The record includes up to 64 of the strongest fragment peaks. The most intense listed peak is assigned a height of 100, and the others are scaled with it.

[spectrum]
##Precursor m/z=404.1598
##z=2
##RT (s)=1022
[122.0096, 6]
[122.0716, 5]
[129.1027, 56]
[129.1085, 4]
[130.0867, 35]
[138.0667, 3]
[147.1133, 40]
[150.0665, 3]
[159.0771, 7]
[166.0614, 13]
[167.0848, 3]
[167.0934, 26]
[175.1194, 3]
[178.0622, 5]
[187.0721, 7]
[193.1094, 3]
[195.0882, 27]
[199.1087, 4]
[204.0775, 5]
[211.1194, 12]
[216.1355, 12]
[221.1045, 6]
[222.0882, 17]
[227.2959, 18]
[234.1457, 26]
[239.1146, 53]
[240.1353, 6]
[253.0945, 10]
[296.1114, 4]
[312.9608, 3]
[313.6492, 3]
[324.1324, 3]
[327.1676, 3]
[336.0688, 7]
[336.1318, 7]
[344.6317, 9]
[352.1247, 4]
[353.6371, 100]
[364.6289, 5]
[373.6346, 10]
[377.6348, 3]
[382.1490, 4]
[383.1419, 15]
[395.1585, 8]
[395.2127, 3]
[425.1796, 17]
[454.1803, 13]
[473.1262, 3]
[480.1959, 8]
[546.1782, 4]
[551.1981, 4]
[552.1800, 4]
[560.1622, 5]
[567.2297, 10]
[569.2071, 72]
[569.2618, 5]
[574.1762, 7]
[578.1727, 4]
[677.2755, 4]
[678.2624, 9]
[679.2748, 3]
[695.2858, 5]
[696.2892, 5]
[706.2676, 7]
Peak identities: 147.11 is y1+ +K, 234.15 is y2+ +S, 383.14 is y3+ +C(mmts), 454.18 is y4+ +A, 569.21 is y5+ +D, 706.27 is y6+ +H, 353.64 is y6++, 239.11 is b2+ +TH, 425.18 is b4+ +DA, 574.18 is b5+ +C(mmts), 129.10 is y1-H2O+, 130.09 is y1-NH3+, 216.14 is y2-H2O+, 551.20 is y5-H2O+, 552.18 is y5-NH3+, 344.63 is y6-H2O++, 221.10 is b2-H2O+, 336.13 is b3-H2O+, 211.12 is a2+, 546.18 is a5+, 395.16 is p-H2O++, 159.08 is int DA-CO, 187.07 is int DA, 253.09 is int HD, 324.13 is int HDA, 336.07 is int DAC(mmts), 473.13 is int HDAC(mmts)
Putative peptide: THDAC(mmts)SK (prob. 99%)
Modifications: methylthio (MMTS) blocking on C5; Elemental formula: C30H50N10O12S2; Calculated mass: 806.3051 Da; Share of listed intensity explained: 68%; Bond coverage: 6 of 6; Neutral mass: 806.305 Da; Residues the ladder does not order: none

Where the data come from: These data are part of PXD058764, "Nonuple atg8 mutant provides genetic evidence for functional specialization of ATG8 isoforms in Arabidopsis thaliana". Sample from Arabidopsis thaliana. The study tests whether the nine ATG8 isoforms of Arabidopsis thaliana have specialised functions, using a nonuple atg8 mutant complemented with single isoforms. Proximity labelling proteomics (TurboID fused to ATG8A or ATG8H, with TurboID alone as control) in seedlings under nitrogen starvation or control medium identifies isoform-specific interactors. Seedlings in ½ MS or nitrogen-free ½ MS overnight, 50 µM biotin 1 h; streptavidin pull-down, on-bead trypsin digestion; nanoLC C18 120 min gradient, Orbitrap Exploris 480 DDA with FAIMS (CV −45/−60/−75 V). Experimental condition: strain: Col-0; material: seedlings, 7-day-old; extract: streptavidin pull-down of biotinylated proteins, on-bead trypsin digest. For digestion, trypsin was used. The peptide ions were fragmented by HCD; the mass spectrometer was Orbitrap Exploris 480.